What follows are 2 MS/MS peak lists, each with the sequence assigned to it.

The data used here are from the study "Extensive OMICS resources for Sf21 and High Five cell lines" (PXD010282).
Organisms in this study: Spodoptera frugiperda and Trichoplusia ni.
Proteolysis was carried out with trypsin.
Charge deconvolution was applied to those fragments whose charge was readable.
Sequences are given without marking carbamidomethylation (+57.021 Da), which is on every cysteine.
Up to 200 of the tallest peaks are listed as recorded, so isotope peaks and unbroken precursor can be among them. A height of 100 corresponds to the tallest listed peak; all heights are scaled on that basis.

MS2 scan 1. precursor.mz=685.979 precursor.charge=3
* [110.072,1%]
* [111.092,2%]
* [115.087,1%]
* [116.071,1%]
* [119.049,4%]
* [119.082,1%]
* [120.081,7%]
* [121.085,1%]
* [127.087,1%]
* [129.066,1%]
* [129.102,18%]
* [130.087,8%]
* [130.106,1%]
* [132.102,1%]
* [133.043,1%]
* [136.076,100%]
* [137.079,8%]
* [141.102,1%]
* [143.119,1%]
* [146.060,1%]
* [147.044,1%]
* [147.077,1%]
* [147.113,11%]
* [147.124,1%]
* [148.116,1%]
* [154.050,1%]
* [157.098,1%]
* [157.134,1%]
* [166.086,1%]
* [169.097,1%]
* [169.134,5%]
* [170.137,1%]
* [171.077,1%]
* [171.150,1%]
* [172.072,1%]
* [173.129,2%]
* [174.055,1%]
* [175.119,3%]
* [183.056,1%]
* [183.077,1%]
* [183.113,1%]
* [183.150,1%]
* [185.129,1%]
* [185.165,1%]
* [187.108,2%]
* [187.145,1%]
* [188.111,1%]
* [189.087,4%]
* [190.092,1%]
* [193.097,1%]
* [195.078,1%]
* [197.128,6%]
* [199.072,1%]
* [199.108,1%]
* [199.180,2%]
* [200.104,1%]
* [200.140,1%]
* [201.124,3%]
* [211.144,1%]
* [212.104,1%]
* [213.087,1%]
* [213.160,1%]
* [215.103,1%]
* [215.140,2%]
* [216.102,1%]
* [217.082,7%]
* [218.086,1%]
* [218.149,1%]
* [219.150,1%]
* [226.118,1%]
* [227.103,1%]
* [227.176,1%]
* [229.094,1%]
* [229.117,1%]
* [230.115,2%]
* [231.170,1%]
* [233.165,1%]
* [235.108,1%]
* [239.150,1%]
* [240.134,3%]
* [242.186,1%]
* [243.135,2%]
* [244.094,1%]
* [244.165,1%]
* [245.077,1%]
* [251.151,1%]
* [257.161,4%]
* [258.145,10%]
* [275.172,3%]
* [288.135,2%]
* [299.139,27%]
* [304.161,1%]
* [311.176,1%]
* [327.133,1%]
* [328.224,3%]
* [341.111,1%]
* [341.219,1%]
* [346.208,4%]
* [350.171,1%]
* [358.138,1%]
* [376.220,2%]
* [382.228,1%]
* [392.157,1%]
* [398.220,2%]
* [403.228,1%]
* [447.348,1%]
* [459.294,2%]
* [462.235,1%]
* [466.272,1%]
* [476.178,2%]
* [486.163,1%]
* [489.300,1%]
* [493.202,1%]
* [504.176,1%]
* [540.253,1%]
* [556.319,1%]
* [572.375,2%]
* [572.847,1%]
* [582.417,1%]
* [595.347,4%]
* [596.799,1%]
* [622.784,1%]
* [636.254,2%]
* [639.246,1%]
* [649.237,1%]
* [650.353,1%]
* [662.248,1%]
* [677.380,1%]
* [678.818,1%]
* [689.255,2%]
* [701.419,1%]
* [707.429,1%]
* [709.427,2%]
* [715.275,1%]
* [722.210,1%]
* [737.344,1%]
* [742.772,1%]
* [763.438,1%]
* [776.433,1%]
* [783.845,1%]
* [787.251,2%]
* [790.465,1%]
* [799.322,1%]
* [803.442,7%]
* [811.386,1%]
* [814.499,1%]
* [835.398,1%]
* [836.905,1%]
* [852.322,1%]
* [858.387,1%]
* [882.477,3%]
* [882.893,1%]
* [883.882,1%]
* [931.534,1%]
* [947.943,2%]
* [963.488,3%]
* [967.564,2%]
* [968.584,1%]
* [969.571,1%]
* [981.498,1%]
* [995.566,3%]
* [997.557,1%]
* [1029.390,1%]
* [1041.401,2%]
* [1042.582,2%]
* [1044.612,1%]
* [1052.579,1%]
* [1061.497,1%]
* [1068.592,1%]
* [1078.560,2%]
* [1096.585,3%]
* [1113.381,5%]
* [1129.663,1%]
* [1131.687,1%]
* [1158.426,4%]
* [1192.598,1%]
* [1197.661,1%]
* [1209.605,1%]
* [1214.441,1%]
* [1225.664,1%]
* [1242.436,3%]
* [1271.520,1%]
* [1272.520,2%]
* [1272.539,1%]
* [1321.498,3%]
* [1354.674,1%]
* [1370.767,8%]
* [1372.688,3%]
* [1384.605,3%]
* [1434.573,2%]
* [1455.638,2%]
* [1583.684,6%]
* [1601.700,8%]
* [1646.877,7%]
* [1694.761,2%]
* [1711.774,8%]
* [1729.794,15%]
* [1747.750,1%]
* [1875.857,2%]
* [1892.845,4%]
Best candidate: YYGGNEYIDEIELLAQK, carrying a calcium ion in place of two protons (+37.947 Da) at an undetermined site
Chance of being right: 90%
Precursor neutral mass: 2054.915 Da
Ion assignments: y1 147.113; y2 275.172; y3 346.208; y4 459.294; y5 572.375; y6 701.419; y7 814.499; y8 981.498; y10 1209.605; y15 1729.794; y16 1892.845; b2 327.133; b10 1242.436; y1-H2O 129.102; y1-NH3 130.087; y2-H2O 257.161; y2-NH3 258.145; y8-H2O 963.488; y9-NH3²⁺ 540.253; y10-NH3²⁺ 596.799; y11-H2O 1354.674; y15-H2O 1711.774; a2 299.139; internal LA-CO 157.134; internal GN 172.072; internal LA 185.129; internal LL-CO 199.180; internal AQ 200.104; internal ID-CO 201.124; internal IE-CO 215.140; internal LL 227.176; internal GGN 229.094; internal ID 229.117; internal IE 243.135; internal NE 244.094; internal GGNE 358.138; internal YGGN 392.157; imm. Y 136.076; y1-H2O+i 130.106; imm. Y+i 137.079; y1+i 148.116

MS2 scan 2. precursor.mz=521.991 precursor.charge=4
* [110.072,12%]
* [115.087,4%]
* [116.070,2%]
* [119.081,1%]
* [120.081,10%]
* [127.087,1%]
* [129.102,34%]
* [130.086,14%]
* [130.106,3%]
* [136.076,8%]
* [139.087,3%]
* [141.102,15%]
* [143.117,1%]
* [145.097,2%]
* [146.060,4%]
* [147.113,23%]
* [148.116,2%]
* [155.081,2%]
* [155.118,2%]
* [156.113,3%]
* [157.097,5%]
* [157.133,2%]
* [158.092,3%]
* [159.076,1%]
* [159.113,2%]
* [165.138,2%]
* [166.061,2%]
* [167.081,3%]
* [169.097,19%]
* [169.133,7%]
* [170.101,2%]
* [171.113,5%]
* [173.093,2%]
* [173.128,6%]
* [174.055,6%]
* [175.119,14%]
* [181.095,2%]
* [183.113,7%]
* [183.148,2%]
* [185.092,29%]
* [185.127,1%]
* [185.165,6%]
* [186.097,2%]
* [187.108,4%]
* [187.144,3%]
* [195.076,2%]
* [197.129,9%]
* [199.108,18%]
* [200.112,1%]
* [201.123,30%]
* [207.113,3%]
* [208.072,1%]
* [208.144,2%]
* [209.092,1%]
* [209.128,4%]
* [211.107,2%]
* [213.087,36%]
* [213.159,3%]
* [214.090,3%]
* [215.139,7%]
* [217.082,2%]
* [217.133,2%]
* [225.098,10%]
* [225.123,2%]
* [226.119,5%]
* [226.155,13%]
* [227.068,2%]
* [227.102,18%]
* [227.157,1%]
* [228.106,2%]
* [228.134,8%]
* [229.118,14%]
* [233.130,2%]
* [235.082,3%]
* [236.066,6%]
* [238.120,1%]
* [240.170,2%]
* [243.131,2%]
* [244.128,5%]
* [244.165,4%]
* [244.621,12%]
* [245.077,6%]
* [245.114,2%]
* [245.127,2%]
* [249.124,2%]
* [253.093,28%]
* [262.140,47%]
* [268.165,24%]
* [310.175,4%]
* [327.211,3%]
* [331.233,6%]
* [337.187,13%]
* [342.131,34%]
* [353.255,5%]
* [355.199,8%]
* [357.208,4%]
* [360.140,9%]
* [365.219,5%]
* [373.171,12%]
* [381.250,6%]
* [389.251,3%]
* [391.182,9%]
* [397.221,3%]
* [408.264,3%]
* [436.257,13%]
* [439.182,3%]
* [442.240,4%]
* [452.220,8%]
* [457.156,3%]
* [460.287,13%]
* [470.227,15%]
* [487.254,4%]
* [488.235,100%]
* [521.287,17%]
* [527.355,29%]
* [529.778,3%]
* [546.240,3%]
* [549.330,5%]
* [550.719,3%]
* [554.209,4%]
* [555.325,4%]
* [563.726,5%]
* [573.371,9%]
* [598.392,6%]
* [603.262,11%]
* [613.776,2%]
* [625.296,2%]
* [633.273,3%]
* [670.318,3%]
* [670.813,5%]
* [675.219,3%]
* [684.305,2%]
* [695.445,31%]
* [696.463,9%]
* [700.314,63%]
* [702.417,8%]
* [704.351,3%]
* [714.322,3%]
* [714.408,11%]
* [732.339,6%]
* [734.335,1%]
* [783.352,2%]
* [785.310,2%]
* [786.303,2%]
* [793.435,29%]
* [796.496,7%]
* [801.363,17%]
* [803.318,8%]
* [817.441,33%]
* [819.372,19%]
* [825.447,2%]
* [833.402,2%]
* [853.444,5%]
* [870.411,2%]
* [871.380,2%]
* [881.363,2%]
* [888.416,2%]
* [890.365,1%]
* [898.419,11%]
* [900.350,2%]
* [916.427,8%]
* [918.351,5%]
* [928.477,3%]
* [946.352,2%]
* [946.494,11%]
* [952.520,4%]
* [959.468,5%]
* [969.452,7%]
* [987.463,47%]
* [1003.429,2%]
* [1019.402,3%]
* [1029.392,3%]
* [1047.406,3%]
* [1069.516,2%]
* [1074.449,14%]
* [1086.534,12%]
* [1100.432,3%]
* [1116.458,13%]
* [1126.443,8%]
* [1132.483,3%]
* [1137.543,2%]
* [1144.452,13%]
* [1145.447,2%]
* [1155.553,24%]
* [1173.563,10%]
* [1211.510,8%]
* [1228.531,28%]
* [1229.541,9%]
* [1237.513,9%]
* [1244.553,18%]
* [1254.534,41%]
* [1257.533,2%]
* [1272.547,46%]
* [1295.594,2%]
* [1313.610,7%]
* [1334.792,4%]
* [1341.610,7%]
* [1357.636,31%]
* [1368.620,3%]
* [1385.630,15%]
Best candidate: KPEDW[+31.9898]DDRPTIPDPEDK
Chance of being right: 85%
Other possibilities: other, probability 15%
Molecular formula: C89H133N23O35; Explained intensity: 37%; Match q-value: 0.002; Precursor neutral mass: 2083.935 Da
Ion assignments: y1 147.113; y2 262.140; y3 391.182; y4 488.235; y4²⁺ 244.621; y5 603.262; y6 700.314; b2 226.155; b3 355.199; b4 470.227; b6 803.318; b7 918.351; b8 1074.449; b10 1272.547; b11 1385.630; y1-H2O 129.102; y1-NH3 130.086; y2-H2O 244.128; y2-NH3 245.114; y3-H2O 373.171; b2-H2O 208.144; b2-NH3 209.128; b3-H2O 337.187; b3-H2O²⁺ 169.097; b4-NH3²⁺ 227.102; b6-H2O 785.310; b10-H2O 1254.534; a10 1244.553; a11 1357.636; internal PED 342.131; internal PDPE 439.182; internal DPED 457.156; internal PDPED 554.209; y1-H2O+i 130.106; y1+i 148.116; b2+i 227.157